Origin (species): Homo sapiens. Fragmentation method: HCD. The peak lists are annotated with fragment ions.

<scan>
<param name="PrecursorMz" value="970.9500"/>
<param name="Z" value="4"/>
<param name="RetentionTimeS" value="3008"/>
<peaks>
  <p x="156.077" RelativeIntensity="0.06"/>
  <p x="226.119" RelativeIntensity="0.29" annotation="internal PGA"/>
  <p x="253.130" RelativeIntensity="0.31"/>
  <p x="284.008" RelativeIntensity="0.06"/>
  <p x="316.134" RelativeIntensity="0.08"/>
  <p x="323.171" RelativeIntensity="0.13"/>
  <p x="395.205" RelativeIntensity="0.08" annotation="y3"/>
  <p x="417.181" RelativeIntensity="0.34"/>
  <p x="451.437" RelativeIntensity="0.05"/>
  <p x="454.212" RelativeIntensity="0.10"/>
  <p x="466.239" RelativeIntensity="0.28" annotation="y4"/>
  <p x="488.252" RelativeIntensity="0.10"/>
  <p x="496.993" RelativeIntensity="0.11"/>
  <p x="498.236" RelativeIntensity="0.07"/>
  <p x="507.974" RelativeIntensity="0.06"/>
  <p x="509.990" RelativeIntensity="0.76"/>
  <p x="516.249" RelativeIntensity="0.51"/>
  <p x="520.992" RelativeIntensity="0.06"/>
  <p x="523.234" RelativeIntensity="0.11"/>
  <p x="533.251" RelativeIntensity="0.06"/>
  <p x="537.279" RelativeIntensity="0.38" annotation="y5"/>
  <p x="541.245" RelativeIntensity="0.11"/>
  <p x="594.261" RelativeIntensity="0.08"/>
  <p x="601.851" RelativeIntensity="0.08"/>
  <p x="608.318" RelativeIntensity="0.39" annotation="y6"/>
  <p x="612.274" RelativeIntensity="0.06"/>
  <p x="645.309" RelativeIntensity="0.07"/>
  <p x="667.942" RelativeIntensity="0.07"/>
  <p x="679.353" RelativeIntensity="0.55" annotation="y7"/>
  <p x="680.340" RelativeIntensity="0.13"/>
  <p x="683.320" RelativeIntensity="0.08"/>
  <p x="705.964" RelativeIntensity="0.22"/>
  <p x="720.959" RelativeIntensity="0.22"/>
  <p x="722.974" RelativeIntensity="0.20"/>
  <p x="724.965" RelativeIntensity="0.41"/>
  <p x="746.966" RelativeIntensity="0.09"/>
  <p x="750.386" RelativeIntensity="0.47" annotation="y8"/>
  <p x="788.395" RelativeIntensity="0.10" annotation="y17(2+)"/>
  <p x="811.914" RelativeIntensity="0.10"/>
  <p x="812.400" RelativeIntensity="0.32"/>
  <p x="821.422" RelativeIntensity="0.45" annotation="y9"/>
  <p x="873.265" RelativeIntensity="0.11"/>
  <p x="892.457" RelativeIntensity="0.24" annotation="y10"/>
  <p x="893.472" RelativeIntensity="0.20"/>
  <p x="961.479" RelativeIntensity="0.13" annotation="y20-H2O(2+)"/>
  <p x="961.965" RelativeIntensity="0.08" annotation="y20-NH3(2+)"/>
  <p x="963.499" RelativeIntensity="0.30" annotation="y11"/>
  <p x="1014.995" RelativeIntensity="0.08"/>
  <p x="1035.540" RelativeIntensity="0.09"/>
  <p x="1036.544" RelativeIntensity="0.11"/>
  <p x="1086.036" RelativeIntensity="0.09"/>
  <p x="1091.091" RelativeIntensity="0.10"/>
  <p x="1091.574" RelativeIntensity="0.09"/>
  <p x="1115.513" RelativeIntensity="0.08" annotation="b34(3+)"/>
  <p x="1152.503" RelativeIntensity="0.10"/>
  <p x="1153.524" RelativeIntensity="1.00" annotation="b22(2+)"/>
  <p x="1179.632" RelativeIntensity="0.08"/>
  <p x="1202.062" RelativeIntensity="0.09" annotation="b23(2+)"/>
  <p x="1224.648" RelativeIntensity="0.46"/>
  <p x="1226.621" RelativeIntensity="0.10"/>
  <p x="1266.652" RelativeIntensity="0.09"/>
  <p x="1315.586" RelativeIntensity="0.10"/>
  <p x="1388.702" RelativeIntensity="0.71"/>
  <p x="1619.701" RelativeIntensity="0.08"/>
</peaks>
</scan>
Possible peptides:
* MSHHEMNGSLTSPGAYAGLHNIPPQ(deam)MSAAAAAAAAAYGR: 0.55
* MSHHEMNGSLTSPGAYAGLHNIPPQMSAAAAAAAAAYGR at M+1: 0.20
* MSHHEMN(deam)GSLTSPGAYAGLHNIPPQMSAAAAAAAAAYGR: 0.10
* something unlisted: 0.15
Protein match: Transducin-like enhancer protein 3 (TLE3, Q04726)
Location: 374-412
Measured neutral mass: 3879.771 Da